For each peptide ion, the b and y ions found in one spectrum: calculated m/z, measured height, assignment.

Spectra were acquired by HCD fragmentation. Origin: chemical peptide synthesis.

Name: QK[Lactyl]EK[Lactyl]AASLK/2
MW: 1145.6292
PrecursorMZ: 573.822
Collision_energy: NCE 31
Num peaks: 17
147.1128 100 y1
260.1969 9 y2
329.1819 9 b2
329.6740 6 b4²⁺
345.2133 5 y6²⁺
347.2289 59 y3
409.7345 1 y7²⁺
418.2660 32 y4
458.2245 55 b3
489.3031 50 y5
509.7926 5 y8²⁺
658.3406 1 b4
689.4192 29 y6
729.3777 4 b5
818.4618 73 y7
1000.5309 6 b8
1018.5779 11 y8

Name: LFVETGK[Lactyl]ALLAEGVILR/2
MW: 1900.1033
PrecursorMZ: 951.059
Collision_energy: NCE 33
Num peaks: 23
175.1190 30 y1
261.1598 86 b2
288.2030 10 y2
360.2282 14 b3
401.2871 15 y3
489.2708 6 b4
500.3555 4 y4
557.3770 41 y5
647.3399 2 b6
656.4034 2 y12²⁺
686.4196 26 y6
757.4567 64 y7
847.4560 4 b7
870.5407 62 y8
918.4931 5 b8
983.6248 75 y9
1031.5771 3 b9
1054.6619 100 y10
1254.7780 26 y11
1311.7994 77 y12
1412.8472 69 y13
1541.8898 34 y14
1640.9581 13 y15

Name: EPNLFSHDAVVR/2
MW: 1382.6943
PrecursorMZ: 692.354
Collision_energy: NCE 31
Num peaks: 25
175.1190 75 y1
227.1026 11 b2
274.1874 12 y2
341.1456 11 b3
348.6930 7 y6²⁺
373.2558 5 y3
392.2090 11 y7²⁺
444.2929 33 y4
454.2296 17 b4
465.7432 12 y8²⁺
522.2853 17 y9²⁺
559.3198 26 y5
579.3067 13 y10²⁺
601.2980 4 b5
627.8331 4 y11²⁺
696.3787 37 y6
783.4108 100 y7
825.3890 1 b7
930.4792 78 y8
1011.4531 3 b9
1043.5632 18 y9
1110.5215 2 b10
1157.6062 18 y10
1209.5898 1 b11
1254.6589 1 y11

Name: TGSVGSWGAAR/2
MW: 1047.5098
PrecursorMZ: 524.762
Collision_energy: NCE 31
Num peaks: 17
159.0764 27 b2
175.1190 16 y1
246.1084 26 b3
246.1561 6 y2
324.1666 5 y6²⁺
345.1768 2 b4
374.2146 22 y4
402.2116 2 y8²⁺
445.7276 1 y9²⁺
474.2383 1 y10²⁺
560.2939 28 y5
647.3260 22 y6
704.3475 100 y7
732.3311 1 b8
803.4158 21 y8
890.4479 13 y9
947.4694 9 y10

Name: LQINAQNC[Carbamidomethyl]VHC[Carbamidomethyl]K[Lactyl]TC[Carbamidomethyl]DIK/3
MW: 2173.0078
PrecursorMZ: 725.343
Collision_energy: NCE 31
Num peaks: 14
147.1128 24 y1
242.1499 100 b2
260.1969 35 y2
318.6547 1 y5²⁺
355.2340 6 b3
375.2238 5 y3
469.2769 2 b4
540.3140 2 b5
567.2575 2 y8²⁺
668.3726 1 b6
696.8071 3 y10²⁺
753.8286 2 y11²⁺
836.4182 1 y6
910.3978 1 y14²⁺

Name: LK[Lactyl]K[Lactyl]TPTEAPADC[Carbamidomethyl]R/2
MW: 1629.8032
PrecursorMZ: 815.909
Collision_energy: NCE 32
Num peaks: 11
175.1190 36 y1
314.2074 100 b2
450.1765 1 y3
514.3235 35 b3
591.3243 17 b10²⁺
615.3712 15 b4
689.3035 7 y6
728.8530 2 b12²⁺
813.4716 2 b6
818.3461 5 y7
1013.5513 2 b8

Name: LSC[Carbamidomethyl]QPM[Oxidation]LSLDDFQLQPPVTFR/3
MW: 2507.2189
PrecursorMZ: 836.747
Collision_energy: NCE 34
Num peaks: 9
175.1190 56 y1
201.1234 12 b2
310.1818 7 y5²⁺
358.7081 23 y6²⁺
423.2350 4 y3
619.3562 18 y5
716.4090 100 y6
844.4676 15 y7
957.5516 15 y8

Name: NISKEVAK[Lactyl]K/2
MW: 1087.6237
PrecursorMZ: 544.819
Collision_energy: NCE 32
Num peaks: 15
147.1128 82 y1
222.1343 1 b4²⁺
228.1343 13 b2
315.1663 41 b3
347.2289 90 y2
387.7396 32 y6²⁺
418.2660 2 y3
443.2613 3 b4
487.7977 12 y8²⁺
517.3344 2 y4
646.3770 3 y5
742.4094 3 b7
774.4720 100 y6
942.5255 3 b8
974.5881 44 y8

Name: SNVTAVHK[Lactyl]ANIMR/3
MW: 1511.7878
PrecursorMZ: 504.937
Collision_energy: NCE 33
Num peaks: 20
175.1190 15 y1
202.0822 83 b2
301.1506 6 b3
306.1594 6 y2
402.7234 2 y6²⁺
419.2435 6 y3
471.2529 100 y7²⁺
520.7871 24 y8²⁺
533.2864 14 y4
556.3057 36 y9²⁺
604.3235 53 y5
604.3251 53 b11²⁺
606.8295 66 y10²⁺
656.3637 24 y11²⁺
713.3852 4 y12²⁺
804.4396 69 y6
941.4985 53 y7
1040.5670 12 y8
1111.6041 6 y9
1212.6517 1 y10

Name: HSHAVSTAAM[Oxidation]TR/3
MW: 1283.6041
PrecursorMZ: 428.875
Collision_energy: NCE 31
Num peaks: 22
113.0527 7 b2²⁺
175.1190 22 y1
181.5822 35 b3²⁺
212.1047 2 y3²⁺
217.1008 100 b4²⁺
225.0982 18 b2
247.6232 11 y4²⁺
266.6350 42 b5²⁺
276.1666 6 y2
283.1418 19 y5²⁺
310.1510 24 b6²⁺
333.6656 3 y6²⁺
360.6748 11 b7²⁺
362.1571 25 b3
423.2020 26 y3
433.1942 79 b4
494.2391 58 y4
532.2626 33 b5
565.2762 37 y5
619.2947 3 b6
666.3239 25 y6
753.3560 66 y7

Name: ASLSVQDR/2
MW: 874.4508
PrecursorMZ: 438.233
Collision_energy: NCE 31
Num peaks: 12
159.0764 36 b2
175.1190 86 y1
259.1401 8 y4²⁺
272.1605 85 b3
290.1459 3 y2
359.1925 8 b4
359.1981 8 y6²⁺
418.2045 37 y3
517.2729 29 y4
604.3049 100 y5
717.3890 41 y6
804.4210 3 y7

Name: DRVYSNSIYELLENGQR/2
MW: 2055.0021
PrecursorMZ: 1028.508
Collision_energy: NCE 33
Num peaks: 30
175.1190 33 y1
272.1353 7 b2
360.1990 7 y3
371.2037 4 b3
474.2419 30 y4
549.7643 3 b9²⁺
603.2845 7 y5
614.2856 4 b10²⁺
621.2991 3 b5
716.3686 6 y6
735.3420 5 b6
822.3741 5 b7
829.4526 19 y7
935.4581 9 b8
958.4952 11 y8
970.9949 100 y16²⁺
1098.5215 7 b9
1121.5586 22 y9
1227.5641 24 b10
1234.6426 9 y10
1321.6747 10 y11
1340.6481 12 b11
1435.7175 11 y12
1453.7322 12 b12
1522.7496 18 y13
1582.7748 16 b13
1685.8130 13 y14
1696.8177 5 b14
1784.8813 9 y15
1881.8977 4 b16